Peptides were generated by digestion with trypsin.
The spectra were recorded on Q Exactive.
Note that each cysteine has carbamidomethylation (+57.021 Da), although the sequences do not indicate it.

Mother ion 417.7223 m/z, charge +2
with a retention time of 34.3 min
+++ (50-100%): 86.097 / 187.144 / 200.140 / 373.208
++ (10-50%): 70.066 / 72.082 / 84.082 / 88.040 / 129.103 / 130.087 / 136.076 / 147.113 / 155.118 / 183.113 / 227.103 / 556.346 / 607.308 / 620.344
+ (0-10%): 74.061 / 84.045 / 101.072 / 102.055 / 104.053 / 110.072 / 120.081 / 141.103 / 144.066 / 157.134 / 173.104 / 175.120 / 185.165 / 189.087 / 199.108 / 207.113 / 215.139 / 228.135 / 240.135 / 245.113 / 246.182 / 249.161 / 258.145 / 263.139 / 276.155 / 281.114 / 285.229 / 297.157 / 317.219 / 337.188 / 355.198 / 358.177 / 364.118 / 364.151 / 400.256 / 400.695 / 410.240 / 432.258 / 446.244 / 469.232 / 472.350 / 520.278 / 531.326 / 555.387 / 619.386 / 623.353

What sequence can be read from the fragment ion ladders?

The precursor, m/z 417.7223 with charge state 2+, has neutral mass 833.430 Da.

Start at 19.018 (water plus a proton) and follow the y series from the C-terminus:
y1 147.113: +128.095 = K
y2 276.155: +129.042 = E
y3 373.208: +97.053 = P
y4 520.278: +147.070 = F
y5 607.308: +87.030 = S
From the last y ion up to MH+: 227.13 = a gap that could be A + R, or L/I + N, or Q + V

That gives <gap 227.13>SFPEK; these steps do not settle the rest.

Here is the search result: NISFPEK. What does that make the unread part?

NI weighs 227.127, for the gap of 227.13.
Calculated mass 833.428 Da; observed 833.430 Da.

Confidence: almost certain, 99%
Peak identities: y1 = 147.113; y2 = 276.155; y3 = 373.208; y4 = 520.278; y5 = 607.308; b2 = 228.135; y1-H2O = 129.103; y1-NH3 = 130.087; y2-H2O = 258.145; y3-H2O = 355.198; b3-H2O = 297.157; a2 = 200.140; internal PE-CO = 199.108; internal PE = 227.103; imm(P) = 70.066; imm(E-H2O) = 84.045; imm(K-NH3) = 84.082; imm(L/I) = 86.097; imm(E) = 102.055; imm(F) = 120.081